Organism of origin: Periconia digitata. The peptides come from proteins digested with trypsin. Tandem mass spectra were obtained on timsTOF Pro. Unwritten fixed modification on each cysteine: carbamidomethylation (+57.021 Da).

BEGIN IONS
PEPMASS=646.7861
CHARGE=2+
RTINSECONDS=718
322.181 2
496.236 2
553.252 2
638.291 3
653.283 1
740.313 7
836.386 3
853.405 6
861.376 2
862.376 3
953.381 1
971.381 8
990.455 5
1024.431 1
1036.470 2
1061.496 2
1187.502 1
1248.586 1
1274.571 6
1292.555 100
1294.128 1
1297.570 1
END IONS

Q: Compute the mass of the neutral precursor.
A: From (m/z − 1.00728) × 2 we get 1291.558 Da.

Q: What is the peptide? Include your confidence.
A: CAAHLSSEDFR - 99%

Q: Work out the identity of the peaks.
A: p 1292.555, b9 971.381, y6 740.313, y7 853.405, y8 990.455, y2 322.181, y9 1061.496, b5 553.252, b9-H2O 953.381, y5 653.283

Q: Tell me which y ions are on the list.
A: y2, y5, y6, y7, y8 and y9.

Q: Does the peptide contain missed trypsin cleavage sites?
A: There are none.

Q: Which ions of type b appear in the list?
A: b5 and b9.